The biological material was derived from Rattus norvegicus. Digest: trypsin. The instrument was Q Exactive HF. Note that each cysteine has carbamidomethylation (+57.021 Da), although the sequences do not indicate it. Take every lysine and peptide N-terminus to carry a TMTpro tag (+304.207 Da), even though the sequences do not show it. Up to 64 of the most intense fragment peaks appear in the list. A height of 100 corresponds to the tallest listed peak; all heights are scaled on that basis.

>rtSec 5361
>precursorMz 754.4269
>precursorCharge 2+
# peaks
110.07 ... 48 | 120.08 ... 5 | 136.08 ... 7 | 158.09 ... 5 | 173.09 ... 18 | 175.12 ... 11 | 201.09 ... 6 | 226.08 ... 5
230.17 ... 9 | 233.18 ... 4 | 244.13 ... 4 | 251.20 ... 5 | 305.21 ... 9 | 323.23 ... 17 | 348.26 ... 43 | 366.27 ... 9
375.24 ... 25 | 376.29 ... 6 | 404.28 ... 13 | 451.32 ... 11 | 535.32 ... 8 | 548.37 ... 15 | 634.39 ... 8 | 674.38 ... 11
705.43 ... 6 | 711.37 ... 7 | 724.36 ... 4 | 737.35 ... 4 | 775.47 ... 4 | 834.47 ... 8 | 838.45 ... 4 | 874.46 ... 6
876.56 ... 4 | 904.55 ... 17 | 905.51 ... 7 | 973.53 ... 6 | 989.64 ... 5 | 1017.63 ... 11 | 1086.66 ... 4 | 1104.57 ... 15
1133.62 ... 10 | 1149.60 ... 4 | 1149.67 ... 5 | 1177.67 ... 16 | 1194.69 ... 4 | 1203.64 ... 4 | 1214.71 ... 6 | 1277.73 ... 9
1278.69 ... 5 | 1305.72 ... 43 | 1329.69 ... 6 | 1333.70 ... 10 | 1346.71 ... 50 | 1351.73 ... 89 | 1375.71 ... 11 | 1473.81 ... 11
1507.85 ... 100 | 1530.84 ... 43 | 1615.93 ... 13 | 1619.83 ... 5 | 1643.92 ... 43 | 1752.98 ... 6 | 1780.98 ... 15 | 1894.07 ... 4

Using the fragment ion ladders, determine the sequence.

The precursor, m/z 754.4269 with charge state 2+, has neutral mass 1506.839 Da.

y ladder, starting at 19.018 for water plus a proton, read from the C-terminus:
y1 175.12: +156.10 = R
y3 375.24: +200.12 = a gap consistent with L/I + S, or T + V
y? 674.38: +299.14 = a gap that this step does not resolve
y? 874.46: +200.08 = a gap consistent with A + E
y? 973.53: +99.07 = V
y? 1104.57: +131.04 = M
Remaining mass between the last y ion and MH+: 403.28 = V with the terminal +304.21

Reading from the N-terminal end, the b series starts at a proton (1.007):
b1 404.28: +403.27 = V with the terminal +304.21
b2 535.32: +131.04 = M
b3 634.39: +99.07 = V
b4 705.43: +71.04 = A
b5 834.47: +129.04 = E
b6 905.51: +71.04 = A
b8 1133.62: +228.11 = a gap consistent with D + L/I, or E + V, or M + P
Taking water and the last b ion from MH+ leaves 356.22 = a gap that this step does not resolve

Result: VMVAEA<gap 228.11><gap 200.12>R, incomplete where a mass is shown.

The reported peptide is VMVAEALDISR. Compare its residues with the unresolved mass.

LD weighs 228.111, for the gap of 228.11.
IS weighs 200.116, for the gap of 200.12.
The peptide's calculated mass is 1506.840 Da.

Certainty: almost certain, 99%
Peak assignments: 158.09 is y1-NH3 | 175.12 is y1 | 305.21 is cleaved tag | 375.24 is y3 | 376.29 is a1 | 404.28 is b1 | 535.32 is b2 | 634.39 is b3 | 674.38 is y6 | 705.43 is b4 | 834.47 is b5 | 874.46 is y8 | 905.51 is b6 | 973.53 is y9 | 1104.57 is y10 | 1133.62 is b8 | 1507.85 is p